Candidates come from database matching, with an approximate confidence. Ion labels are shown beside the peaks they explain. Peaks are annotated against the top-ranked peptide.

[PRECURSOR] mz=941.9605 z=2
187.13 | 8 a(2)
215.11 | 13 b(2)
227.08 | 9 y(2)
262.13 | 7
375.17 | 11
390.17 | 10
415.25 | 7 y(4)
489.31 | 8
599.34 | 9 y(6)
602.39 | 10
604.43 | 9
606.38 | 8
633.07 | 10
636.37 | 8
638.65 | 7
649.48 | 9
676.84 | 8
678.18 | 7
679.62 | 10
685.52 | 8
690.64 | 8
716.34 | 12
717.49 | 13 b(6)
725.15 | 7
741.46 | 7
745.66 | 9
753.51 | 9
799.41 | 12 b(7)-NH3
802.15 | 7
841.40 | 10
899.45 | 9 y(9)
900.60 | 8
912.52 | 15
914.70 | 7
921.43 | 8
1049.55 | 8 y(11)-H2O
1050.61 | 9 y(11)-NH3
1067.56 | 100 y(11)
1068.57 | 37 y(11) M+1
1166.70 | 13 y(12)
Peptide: TLLNM(+15.99)QVPAGNELAGMAH 0.90
Modified residues: oxidation on M5 | Molecular formula: C79H131N23O26S2 | Intensity explained: 51% | Backbone bonds with an ion: 7 of 17 | Protein match: Glucanase (Ccel_0732, B8I7V4) | Protein positions: 439-456 | Stretches of unproven order: T1-L2, L3-Q6, P8-A9, G10-E12, L13-A14, G15-M16, A17-H18

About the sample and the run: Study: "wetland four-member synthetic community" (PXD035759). Sample details: organism: Ruminiclostridium cellulolyticum + Desulfovibrio vulgaris + Methanospirillum hungatei + Methanosaeta concilii; strain: H10 + Hildenborough + JF-1 + GP6; material: cells (quad-culture cell pellet); medium: modified VM medium with 10 g/L cellulose. Enzymatic digestion was performed using trypsin. MS instrument: LTQ Orbitrap Elite | fragmentation: HCD. Fragment m/z values are accurate only to about 0.5.